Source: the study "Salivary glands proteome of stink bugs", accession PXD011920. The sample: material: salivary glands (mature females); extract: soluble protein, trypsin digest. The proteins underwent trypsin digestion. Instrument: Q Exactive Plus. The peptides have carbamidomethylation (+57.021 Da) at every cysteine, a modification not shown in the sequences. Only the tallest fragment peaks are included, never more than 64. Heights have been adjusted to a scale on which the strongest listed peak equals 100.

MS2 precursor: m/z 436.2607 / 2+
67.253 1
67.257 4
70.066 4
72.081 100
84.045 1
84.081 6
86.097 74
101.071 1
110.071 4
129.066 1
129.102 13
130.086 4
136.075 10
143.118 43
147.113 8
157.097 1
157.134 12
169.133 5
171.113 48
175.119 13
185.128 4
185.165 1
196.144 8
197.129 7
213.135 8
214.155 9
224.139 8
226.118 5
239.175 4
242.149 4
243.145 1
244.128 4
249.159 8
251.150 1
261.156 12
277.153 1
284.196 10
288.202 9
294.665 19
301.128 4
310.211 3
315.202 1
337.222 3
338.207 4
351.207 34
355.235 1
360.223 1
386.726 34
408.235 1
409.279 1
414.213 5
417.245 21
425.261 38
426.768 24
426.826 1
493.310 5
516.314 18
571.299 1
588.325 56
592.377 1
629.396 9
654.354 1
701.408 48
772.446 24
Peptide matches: {"VALYHLR": "very high, 99%"}
Modified residues: none
Molecular formula: C41H66N12O9
Calculated monoisotopic mass: 870.5076 Da
Error: -0.8 ppm
Intensity explained: 74%
Backbone bonds with an ion: 6 of 6
Stretches of unproven order: none
Peak annotations: y1 (175.119) | y2 (288.202) | y3 (425.261) | y4 (588.325) | y4²⁺ (294.665) | y5 (701.408) | y5²⁺ (351.207) | y6 (772.446) | y6²⁺ (386.726) | b2 (171.113) | b3 (284.196) | y3-NH3 (408.235) | y4-NH3 (571.299) | a2 (143.118) | internal AL-CO (157.134) | internal AL (185.128) | internal LY-CO (249.159) | internal HL (251.150) | internal LY (277.153) | internal YH (301.128) | internal LYH (414.213) | imm(V) (72.081) | imm(L/I) (86.097) | imm(H) (110.071) | imm(Y) (136.075)